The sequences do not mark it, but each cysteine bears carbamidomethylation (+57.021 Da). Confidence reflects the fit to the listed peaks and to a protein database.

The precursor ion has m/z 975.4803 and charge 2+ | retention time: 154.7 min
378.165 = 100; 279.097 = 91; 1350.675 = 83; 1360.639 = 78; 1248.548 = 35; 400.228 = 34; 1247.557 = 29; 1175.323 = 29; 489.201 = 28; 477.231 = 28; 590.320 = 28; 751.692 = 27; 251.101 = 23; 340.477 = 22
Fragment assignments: 400.23 is y3+; 1247.56 is y10+; 1360.64 is y11+; 279.10 is b2+; 378.17 is b3+; 477.23 is b4+; 590.32 is b5+; 251.10 is a2+
Possible sequences:
* DYVVLLSDWSDEKPQR (confidence 90%)
PTMs: none; Elemental formula: C87H132N22O29; Calculated monoisotopic mass: 1948.9531 Da; Precursor error: -3.6 ppm; Share of listed intensity explained: 65%; Backbone bonds with an ion: 6 of 15; Protein match: Copper resistance protein A (pcoA, Q9I250); Protein's organism: Pseudomonas aeruginosa; Measured neutral mass: 1948.946 Da; Order not shown by the fragments: D1-Y2, S7-K13, P14-R16

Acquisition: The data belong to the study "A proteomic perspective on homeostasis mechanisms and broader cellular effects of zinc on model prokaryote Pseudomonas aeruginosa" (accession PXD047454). Source species: Pseudomonas aeruginosa PAO1. Sample conditions: material: cells; medium: M9 minimal medium; time: 16 h (mid-log phase). Digestion protease: trypsin. Recorded on Q Exactive.